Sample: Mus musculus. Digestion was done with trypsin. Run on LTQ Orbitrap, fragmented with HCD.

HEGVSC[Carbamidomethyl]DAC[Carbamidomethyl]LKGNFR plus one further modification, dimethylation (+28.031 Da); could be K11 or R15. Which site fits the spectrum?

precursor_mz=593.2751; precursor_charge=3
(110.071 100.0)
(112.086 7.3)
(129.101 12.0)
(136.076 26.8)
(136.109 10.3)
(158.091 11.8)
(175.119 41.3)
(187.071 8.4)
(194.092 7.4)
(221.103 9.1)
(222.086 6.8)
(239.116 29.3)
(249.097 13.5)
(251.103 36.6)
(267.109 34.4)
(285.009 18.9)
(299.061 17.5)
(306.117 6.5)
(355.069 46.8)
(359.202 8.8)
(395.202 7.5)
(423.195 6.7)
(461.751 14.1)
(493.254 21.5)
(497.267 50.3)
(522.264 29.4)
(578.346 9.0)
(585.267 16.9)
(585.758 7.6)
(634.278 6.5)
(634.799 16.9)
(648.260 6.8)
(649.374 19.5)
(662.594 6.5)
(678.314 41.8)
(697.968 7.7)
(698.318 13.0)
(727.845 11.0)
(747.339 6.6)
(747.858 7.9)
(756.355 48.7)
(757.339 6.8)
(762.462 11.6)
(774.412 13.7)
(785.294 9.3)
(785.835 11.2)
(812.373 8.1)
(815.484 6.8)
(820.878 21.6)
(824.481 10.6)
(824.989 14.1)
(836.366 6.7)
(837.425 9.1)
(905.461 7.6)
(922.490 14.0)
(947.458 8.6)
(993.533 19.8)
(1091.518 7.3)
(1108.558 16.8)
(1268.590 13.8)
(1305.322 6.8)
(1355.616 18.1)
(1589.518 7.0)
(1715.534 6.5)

The modification is assigned to K11: HEGVSC[Carbamidomethyl]DAC[Carbamidomethyl]LK[Dimethyl]GNFR. Checked against y1 at 175.119 and y4 at 493.254: K11 fits, no fit for R15.

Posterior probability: 90%
Marked peaks: 110.07 imm H, 112.09 imm R-NH3, 158.09 y1-NH3, 175.12 y1, 187.07 int. EG, 239.12 a2, 249.10 b2-H2O, 267.11 b2, 306.12 b3-H2O, 395.20 a4, 423.20 b4, 461.75 y7 2+, 493.25 y4, 497.27 y8 2+, 634.28 b11-H2O 2+, 634.80 y10 2+, 649.37 y5, 678.31 y11 2+, 727.85 y12 2+, 756.36 y13 2+, 762.46 y6, 785.29 b7, 812.37 y14-NH3 2+, 820.88 y14 2+, 905.46 y7-NH3, 922.49 y7, 993.53 y8, 1091.52 y9-NH3, 1108.56 y9, 1268.59 y10, 1355.62 y11